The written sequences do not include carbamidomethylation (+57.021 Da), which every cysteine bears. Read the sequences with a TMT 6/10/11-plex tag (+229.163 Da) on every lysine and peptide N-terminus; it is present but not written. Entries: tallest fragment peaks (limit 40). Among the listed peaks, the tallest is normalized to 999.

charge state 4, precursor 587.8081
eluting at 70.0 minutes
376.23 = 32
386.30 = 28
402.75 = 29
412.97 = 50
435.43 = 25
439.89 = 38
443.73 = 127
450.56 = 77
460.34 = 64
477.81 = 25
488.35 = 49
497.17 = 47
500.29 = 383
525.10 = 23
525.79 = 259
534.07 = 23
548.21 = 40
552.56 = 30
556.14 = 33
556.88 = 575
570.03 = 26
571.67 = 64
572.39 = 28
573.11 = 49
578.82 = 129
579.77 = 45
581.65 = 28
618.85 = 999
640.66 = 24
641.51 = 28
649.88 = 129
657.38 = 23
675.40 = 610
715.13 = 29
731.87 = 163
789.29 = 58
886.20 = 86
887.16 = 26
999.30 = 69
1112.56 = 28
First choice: IAENNDLLWMDYHQK
Confidence: 99%
Other candidates: none close
Calculated monoisotopic mass: 2347.2036 Da
Matched intensity: 79%
Protein's organism: Mus musculus
Observed mass: 2347.203 Da
Order not fixed by the main ion series: I1-N4, M10-D11, Y12-Q14
Peak identities: 376.23 [y1], 402.75 [y4^2], 443.73 [b6^2], 500.29 [b7^2], 525.10 [b3-H2O], 525.79 [y6^2], 556.88 [b8^2], 618.85 [y7^2], 649.88 [b9^2], 657.38 [b4], 675.40 [y8^2], 731.87 [y9^2], 789.29 [y10^2], 886.20 [b6], 887.16 [b6 iso1], 999.30 [b7], 1112.56 [b8]

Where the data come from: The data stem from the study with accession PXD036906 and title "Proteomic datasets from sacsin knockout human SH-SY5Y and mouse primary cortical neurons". The sample under study is from Mus musculus. Digestion enzyme: trypsin. Acquired with CID fragmentation. MS2 resolution: low (0.5 m/z tolerance).